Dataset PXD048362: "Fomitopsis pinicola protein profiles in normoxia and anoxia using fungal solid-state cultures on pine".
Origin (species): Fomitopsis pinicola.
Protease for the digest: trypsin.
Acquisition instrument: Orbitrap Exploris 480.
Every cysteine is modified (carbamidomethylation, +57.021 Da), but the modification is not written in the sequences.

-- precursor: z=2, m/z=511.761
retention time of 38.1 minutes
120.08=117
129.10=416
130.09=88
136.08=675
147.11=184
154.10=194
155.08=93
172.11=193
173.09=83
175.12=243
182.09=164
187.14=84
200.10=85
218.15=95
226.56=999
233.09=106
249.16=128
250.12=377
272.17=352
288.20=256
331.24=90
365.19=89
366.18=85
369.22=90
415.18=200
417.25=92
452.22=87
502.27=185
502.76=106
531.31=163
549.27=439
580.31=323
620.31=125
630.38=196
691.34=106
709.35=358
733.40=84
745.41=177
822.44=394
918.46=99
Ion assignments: 147.11 y1 +K; 218.15 y2 +A; 331.24 y3 +I; 531.31 y5 +AE; 630.38 y6 +V; 745.41 y7 +D; 129.10 y1-H2O; 130.09 y1-NH3; 250.12 a2; 415.18 int. DVAE; 136.08 Y immonium
Top candidate: NYDVAEIAK, 0.99
Modifications: none
Molecular formula: C45H71N11O16
Calculated mass: 1021.5080 Da
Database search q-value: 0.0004
Precursor neutral mass: 1021.507 Da
Residues the ladder does not order: N1-Y2, A5-E6
Probably co-isolated: QALEYEIR (2+), giving 175.12 y1; 200.10 b2; 288.20 y2; 417.25 y3; 580.31 y4; 709.35 y5; 822.44 y6